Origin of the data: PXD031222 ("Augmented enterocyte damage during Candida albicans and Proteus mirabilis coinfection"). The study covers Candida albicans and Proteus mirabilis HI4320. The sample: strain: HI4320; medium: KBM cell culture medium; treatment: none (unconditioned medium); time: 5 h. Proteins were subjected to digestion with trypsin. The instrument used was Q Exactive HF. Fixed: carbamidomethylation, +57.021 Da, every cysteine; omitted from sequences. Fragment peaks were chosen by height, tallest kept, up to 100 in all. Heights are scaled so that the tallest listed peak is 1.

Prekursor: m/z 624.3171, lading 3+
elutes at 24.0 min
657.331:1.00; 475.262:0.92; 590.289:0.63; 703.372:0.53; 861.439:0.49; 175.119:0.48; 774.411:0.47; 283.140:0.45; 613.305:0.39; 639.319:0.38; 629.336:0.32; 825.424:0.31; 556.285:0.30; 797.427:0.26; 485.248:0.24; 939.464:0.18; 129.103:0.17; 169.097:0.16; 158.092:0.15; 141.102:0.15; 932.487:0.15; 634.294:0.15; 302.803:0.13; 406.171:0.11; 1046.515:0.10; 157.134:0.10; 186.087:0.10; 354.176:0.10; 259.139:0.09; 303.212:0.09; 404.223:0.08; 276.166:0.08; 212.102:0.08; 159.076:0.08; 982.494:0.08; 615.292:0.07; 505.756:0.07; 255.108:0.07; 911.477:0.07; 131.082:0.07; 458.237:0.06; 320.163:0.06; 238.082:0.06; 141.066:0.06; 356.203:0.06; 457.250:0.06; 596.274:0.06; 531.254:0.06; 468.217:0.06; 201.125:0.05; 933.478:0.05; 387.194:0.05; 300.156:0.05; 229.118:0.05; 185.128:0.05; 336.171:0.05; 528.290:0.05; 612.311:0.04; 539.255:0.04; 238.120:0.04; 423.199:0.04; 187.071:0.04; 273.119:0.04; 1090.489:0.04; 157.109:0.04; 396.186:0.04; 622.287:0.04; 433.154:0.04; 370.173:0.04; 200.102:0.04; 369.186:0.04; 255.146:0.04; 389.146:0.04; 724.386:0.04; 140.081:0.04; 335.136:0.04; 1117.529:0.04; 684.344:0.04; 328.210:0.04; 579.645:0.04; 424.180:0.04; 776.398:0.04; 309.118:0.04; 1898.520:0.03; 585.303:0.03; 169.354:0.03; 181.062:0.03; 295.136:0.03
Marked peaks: 175.119: y1 +R | 276.166: y2 +T | 404.223: y3 +Q | 475.262: y4 +A | 590.289: y5 +D | 703.372: y6 +L | 774.411: y7 +A | 861.439: y8 +S | 932.487: y9 +A | 1046.515: y10 +N | 356.203: b3 +RAQ | 485.248: b4 +E | 556.285: b5 +A | 657.331: b6 +T | 825.424: b8 +PA | 939.464: b9 +N | 505.756: b10²⁺ +A | 157.109: y1-H2O | 158.092: y1-NH3 | 259.139: y2-NH3 | 387.194: y3-NH3 | 457.250: y4-H2O | 458.237: y4-NH3 | 468.217: b4-NH3 | 539.255: b5-NH3 | 639.319: b6-H2O | 320.163: b6-H2O²⁺ | 369.186: b7-NH3²⁺ | 328.210: a3 | 528.290: a5 | 629.336: a6 | 797.427: a8 | 131.082: internal AS-CO | 141.066: internal AS-H2O | 141.102: internal PA-CO | 157.134: internal AL-CO | 159.076: internal AS | 169.097: internal PA | 185.128: internal AL | 186.087: internal AN | 187.071: internal DA | 200.102: internal AQ | 201.125: internal LD-CO | 229.118: internal LD | 255.108: internal NAS-H2O | 273.119: internal NAS | 283.140: internal PAN | 300.156: internal ALD | 354.176: internal PANA
Putative peptide: RAQEATPANASALDAQTR
Assignment confidence: near certain
Modifications: none
Chemical formula: C75H127N27O29
Share of listed intensity explained: 79%
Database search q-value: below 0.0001
Taxon: Proteus mirabilis
Precursor neutral mass: 1869.929 Da
Order taken from the database: R1-Q3, P7-A8